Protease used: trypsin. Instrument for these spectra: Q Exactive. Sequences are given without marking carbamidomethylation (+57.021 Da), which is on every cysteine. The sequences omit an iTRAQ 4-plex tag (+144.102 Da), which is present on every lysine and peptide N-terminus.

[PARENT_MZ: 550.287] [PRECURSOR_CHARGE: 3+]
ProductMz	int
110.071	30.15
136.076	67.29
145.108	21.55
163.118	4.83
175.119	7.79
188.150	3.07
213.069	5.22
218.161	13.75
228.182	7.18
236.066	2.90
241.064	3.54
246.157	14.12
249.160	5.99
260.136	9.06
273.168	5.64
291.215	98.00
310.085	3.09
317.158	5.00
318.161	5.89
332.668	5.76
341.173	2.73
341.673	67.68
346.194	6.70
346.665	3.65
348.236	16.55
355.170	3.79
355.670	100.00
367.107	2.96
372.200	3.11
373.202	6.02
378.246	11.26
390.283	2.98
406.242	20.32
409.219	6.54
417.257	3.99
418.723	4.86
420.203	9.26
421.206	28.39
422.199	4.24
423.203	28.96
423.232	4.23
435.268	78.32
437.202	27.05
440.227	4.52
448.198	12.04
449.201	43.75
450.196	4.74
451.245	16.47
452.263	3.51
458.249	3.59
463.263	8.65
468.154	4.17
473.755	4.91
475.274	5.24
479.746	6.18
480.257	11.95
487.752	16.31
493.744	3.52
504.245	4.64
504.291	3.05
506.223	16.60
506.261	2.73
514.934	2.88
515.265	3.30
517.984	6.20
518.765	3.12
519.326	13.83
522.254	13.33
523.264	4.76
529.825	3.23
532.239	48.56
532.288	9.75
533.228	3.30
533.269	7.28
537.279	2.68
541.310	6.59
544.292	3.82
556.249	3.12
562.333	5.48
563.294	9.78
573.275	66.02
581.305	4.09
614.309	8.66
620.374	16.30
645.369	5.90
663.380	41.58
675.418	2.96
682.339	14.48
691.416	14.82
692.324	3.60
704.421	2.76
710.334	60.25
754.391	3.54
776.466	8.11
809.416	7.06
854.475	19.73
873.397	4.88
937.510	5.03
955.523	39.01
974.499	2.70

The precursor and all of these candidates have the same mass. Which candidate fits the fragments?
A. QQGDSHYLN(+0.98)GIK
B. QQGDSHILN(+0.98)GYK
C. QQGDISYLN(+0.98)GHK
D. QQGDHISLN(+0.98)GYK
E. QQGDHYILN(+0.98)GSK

Which one? E, QQGDHYILN(+0.98)GSK.

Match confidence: confident, 99%
Annotated peaks: 291.215 is y1, 378.246 is y2, 435.268 is y3, 663.380 is y5, 776.466 is y6, 273.168 is b1, 458.249 is b3, 573.275 is b4, 710.334 is b5, 355.670 is b5++, 873.397 is b6, 437.202 is b6++, 493.744 is b7++, 417.257 is y3-H2O, 532.288 is y4-H2O, 533.269 is y4-NH3, 645.369 is y5-H2O, 556.249 is b4-NH3, 692.324 is b5-H2O, 346.665 is b5-H2O++, 682.339 is a5, 110.071 is immonium H, 136.076 is immonium Y, 145.108 is tag ion